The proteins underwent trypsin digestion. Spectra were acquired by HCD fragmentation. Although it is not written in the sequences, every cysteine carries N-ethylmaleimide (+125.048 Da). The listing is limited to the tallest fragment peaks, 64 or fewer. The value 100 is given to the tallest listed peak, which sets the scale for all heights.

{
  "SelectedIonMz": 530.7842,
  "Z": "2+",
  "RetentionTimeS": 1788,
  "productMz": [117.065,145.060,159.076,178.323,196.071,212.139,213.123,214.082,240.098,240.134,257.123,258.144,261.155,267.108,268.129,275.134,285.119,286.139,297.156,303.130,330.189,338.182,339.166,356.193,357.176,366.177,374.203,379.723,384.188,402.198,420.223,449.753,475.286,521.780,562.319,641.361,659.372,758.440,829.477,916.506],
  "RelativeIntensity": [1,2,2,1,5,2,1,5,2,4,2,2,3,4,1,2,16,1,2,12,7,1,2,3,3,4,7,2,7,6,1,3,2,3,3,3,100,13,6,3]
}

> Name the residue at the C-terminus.
It is lysine (K).

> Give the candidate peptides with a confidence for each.
GSSAVPSTLGGK (prob. 99%)

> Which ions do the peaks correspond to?
| m/z | ion |
|---|---|
| 659.372 | y7+ |
| 285.119 | b4-H2O+ |
| 758.440 | y8+ |
| 303.130 | b4+ |
| 330.189 | y7++ |
| 384.188 | b5-H2O+ |
| 374.203 | a5+ |
| 402.198 | b5+ |
| 829.477 | y9+ |
| 214.082 | b3-H2O+ |
| 240.134 | internal SAV-H2O |
| 521.780 | prec-H2O++ |
| 916.506 | y10+ |
| 449.753 | y10-H2O++ |
| 641.361 | y7-H2O+ |
| 562.319 | y6+ |
| 261.155 | y3+ |
| 275.134 | a4+ |
| 258.144 | internal SAV |
| 379.723 | y8++ |
| 475.286 | y5+ |
| 145.060 | b2+ |
| 159.076 | internal SA |
| 286.139 | internal PST |
| 268.129 | internal PST-H2O |
| 117.065 | a2+ |

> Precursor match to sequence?
Theory gives m/z 530.7853; the error is then -2.1 ppm.

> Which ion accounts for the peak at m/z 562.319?
m/z 562.319 = y6+; the last 6 residues (STLGGK), charge 1+.

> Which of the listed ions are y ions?
y3, y5, y6, y7, y8, y9 and y10.